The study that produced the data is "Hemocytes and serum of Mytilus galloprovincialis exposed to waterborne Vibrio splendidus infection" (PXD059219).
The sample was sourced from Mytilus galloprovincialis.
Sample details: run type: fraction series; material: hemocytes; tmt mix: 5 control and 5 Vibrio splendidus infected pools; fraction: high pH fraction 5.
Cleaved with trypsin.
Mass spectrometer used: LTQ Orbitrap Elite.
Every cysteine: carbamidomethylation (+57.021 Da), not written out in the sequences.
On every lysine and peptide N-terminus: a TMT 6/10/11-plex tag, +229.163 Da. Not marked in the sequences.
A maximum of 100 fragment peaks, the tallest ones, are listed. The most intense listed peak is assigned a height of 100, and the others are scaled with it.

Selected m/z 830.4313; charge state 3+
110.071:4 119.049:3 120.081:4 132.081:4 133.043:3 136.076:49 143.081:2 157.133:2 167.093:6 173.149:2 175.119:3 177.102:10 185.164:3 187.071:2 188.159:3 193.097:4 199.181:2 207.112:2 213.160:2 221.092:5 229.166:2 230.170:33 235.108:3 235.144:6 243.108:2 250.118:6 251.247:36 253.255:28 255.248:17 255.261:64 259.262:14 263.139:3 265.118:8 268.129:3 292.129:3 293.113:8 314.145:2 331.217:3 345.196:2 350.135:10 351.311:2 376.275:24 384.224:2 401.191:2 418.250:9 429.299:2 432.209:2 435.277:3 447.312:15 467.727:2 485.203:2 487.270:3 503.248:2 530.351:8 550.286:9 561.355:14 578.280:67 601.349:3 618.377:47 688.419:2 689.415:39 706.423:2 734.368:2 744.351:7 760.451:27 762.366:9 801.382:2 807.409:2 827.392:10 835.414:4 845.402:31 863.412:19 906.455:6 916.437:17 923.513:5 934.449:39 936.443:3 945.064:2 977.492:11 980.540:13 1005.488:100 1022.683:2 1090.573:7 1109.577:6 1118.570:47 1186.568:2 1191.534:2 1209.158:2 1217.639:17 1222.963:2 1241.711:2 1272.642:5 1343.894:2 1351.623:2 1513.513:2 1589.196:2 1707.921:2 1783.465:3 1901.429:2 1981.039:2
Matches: {"TSCPSTAALVYEGYAAGNAK": 0.99}
Mods: only the fixed ones
Molecular formula: C103[13C]8H175N25[15N]2O35S
Theoretical neutral mass: 2488.2674 Da
Error: +1.9 ppm
Bonds covered: 18 of 19
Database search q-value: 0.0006
From protein: Short-chain collagen C4-like (MGAL_10B013661, A0A8B6FC70)
Residues: 78-97
Fragment annotation: 133.043: imm. C(cam), 136.076: imm. Y, 143.081: internal AA, 185.164: internal LV-28, 187.071: internal EG, 193.097: internal GY-28, 207.112: internal YA-28, 213.160: internal LV, 221.092: internal GY, 230.170: intact tag, 235.108: internal YA, 235.144: internal VY-28, 243.108: internal AGN, 263.139: internal VY, 265.118: internal YE-28, 292.129: internal GYA, 293.113: internal YE, 314.145: internal AAGN, 331.217: b1, 350.135: internal YEG, 376.275: y1, 418.250: b2, 429.299: y2-18, 447.312: y2, 550.286: a3, 561.355: y3, 578.280: b3, 601.349: y4-17, 618.377: y4, 689.415: y5, 734.368: a5, 744.351: b5-18, 760.451: y6, 762.366: b5, 835.414: a6, 845.402: b6-18, 863.412: b6, 906.455: a7, 916.437: b7-18, 923.513: y7, 934.449: b7, 977.492: a8, 980.540: y8, 1005.488: b8, 1090.573: a9, 1109.577: y9, 1118.570: b9, 1217.639: b10, 1272.642: y10